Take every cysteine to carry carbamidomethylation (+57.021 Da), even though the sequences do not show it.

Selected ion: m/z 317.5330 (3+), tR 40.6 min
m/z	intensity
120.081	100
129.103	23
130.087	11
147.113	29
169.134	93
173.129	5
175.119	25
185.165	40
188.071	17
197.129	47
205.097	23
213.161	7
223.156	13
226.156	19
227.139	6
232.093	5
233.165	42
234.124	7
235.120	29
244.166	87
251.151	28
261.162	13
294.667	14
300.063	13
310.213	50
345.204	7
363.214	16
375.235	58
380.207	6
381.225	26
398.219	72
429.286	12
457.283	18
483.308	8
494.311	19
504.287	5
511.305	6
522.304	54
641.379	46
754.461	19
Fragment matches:
147.113 y1+ +K
244.166 y2+ +P
381.225 y3+ +H
494.311 y4+ +L
641.379 y5+ +F
754.461 y6+ +L
197.129 b2+ +PV
310.213 b3+ +L
457.283 b4+ +F
129.103 y1-H2O+
130.087 y1-NH3+
226.156 y2-H2O+
227.139 y2-NH3+
363.214 y3-H2O+
169.134 a2+
429.286 a4+
185.165 int(VL-CO)
213.161 int(VL)
223.156 int(LH-CO)
233.165 int(LF-CO)
235.120 int(HP)
251.151 int(LH)
261.162 int(LF)
398.219 int(FLH)
511.305 int(LFLH)
120.081 Imm-F
Plausible peptides: {"PVLFLHPK": 0.99}
Chemical formula: C48H75N11O9; Monoisotopic mass: 949.5749 Da; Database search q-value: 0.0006; Protein match: methylmalonyl-CoA epimerase (BruAb1_0832, Q57DT5)

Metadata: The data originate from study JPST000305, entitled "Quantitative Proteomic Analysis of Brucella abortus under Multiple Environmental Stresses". The sample was sourced from Brucella abortus. Sample conditions: strain: 104-M; material: cells. The proteins were cleaved with trypsin. Instrument for these spectra: Q Exactive.